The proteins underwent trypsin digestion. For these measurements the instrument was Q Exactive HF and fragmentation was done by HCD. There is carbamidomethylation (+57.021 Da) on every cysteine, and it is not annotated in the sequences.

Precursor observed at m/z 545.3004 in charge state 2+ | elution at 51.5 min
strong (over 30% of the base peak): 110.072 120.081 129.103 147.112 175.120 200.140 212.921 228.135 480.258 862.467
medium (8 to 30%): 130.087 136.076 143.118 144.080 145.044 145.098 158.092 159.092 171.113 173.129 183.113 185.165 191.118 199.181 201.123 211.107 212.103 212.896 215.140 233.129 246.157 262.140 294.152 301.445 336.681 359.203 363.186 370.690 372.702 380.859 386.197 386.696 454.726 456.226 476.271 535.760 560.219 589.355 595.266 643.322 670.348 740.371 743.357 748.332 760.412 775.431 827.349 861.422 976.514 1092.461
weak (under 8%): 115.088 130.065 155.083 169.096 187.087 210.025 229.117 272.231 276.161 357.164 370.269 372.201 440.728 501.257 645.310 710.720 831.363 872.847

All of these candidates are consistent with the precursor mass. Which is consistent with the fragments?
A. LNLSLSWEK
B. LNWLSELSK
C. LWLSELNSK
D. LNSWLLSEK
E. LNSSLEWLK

Candidate D, LNSWLLSEK.

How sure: 99%
Fragment matches:
- 129.103: y1-H2O
- 130.087: y1-NH3
- 147.112: y1
- 159.092: Imm-W
- 200.140: a2
- 211.107: b2-NH3
- 228.135: b2
- 276.161: y2
- 363.186: y3
- 476.271: y4
- 589.355: y5
- 775.431: y6
- 862.467: y7
- 976.514: y8